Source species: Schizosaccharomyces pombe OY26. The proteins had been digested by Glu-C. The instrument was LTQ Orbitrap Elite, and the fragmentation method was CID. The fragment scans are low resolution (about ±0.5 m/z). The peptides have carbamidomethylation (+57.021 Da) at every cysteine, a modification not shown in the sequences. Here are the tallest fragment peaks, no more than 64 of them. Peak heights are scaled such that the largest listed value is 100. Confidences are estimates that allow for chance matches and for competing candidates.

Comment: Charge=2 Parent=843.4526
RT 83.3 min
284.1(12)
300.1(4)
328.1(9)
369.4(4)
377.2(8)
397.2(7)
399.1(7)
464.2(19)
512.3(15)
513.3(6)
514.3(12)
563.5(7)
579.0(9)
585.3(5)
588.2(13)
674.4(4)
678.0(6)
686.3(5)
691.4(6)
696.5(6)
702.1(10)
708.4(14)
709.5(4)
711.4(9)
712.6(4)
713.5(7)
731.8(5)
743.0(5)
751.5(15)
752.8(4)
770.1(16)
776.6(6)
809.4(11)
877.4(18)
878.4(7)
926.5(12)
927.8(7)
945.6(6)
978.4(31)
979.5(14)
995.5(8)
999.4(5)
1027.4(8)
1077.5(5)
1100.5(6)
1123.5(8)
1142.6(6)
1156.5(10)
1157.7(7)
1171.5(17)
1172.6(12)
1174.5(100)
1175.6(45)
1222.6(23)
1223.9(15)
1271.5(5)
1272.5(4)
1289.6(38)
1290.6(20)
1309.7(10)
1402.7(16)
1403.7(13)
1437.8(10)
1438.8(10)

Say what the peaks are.
y3 +KTE: 377.2
y4 +S: 464.2
y6 +QV: 691.4
y8 +GE: 877.4
y9 +T: 978.4
y10 +V: 1077.5
y11 +P: 1174.5
y12 +D: 1289.6
y13 +L: 1402.7
y13^2+: 702.1
y14^2+ +V: 751.5
b3 +ALV: 284.1
b4 +L: 397.2
b5 +D: 512.3
b7 +PV: 708.4
b8 +T: 809.4
b10 +GE: 995.5
b11 +Q: 1123.5
b12 +V: 1222.6
b13 +S: 1309.7
b14 +K: 1437.8
b15^2+ +T: 770.1
y6-NH3: 674.4
y11-H2O: 1156.5
a4: 369.4
b5 isotope: 513.3
b7 isotope: 709.5
y8 isotope: 878.4
y9 isotope: 979.5
y11-H2O isotope: 1157.7
y11 isotope: 1175.6
y12 isotope: 1290.6
y13 isotope: 1403.7
b14 isotope: 1438.8

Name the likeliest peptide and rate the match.
- ALVLDPVTGEQVSKTE	almost certain

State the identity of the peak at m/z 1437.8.
You are looking at b14 at m/z 1437.8, which corresponds to the first 14 residues (ALVLDPVTGEQVSK), charge 1+.

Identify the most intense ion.
The peak at m/z 1174.5 is the ion y11, which here means the last 11 residues (PVTGEQVSKTE), charge 1+.

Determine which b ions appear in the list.
b3, b4, b5, b7, b8, b10, b11, b12, b13, b14 and b15.

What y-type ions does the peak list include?
y3, y4, y6, y8, y9, y10, y11, y12, y13 and y14.